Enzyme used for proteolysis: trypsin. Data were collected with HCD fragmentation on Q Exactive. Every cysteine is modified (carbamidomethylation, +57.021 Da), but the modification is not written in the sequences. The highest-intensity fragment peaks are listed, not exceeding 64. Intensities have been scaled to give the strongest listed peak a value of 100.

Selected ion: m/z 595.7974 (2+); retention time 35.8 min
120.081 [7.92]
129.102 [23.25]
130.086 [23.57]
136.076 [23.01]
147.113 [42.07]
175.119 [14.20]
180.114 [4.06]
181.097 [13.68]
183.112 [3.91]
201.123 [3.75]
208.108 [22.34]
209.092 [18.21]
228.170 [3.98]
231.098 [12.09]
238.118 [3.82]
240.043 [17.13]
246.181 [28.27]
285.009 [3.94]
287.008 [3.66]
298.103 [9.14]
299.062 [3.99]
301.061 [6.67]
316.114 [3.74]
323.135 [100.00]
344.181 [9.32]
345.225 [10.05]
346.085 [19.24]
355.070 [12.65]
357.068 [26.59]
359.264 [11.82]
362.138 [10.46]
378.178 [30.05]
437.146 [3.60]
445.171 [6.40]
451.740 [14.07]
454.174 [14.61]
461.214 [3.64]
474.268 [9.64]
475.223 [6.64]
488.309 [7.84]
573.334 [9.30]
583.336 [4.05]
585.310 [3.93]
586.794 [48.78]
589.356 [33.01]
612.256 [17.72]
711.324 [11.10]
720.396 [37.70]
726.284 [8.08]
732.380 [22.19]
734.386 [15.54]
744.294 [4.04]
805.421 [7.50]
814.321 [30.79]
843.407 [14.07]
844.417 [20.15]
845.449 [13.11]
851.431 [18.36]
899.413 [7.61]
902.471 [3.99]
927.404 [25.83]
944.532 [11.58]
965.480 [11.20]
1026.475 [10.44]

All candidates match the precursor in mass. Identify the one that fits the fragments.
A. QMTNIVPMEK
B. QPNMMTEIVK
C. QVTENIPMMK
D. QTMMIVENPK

Answer B: QPNMMTEIVK. For the b and y ions, the match counts are 1 for A, 8 for B, 1 for C and 1 for D.

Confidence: near certain, 99%
Identified fragments: 323.135 = b3-NH3, 586.794 = prec-H2O 2+, 147.113 = y1, 720.396 = y6, 589.356 = y5, 814.321 = b7-H2O, 246.181 = y2, 927.404 = b8-H2O, 130.086 = y1-NH3, 129.102 = y1-H2O, 208.108 = b2-H2O, 851.431 = y7, 209.092 = b2-NH3, 454.174 = b4-NH3, 231.098 = int(TE), 359.264 = y3, 965.480 = y8, 362.138 = int(MTE), 1026.475 = b9-H2O, 344.181 = int(TEI), 488.309 = y4, 475.223 = int(MTEI), 228.170 = y2-H2O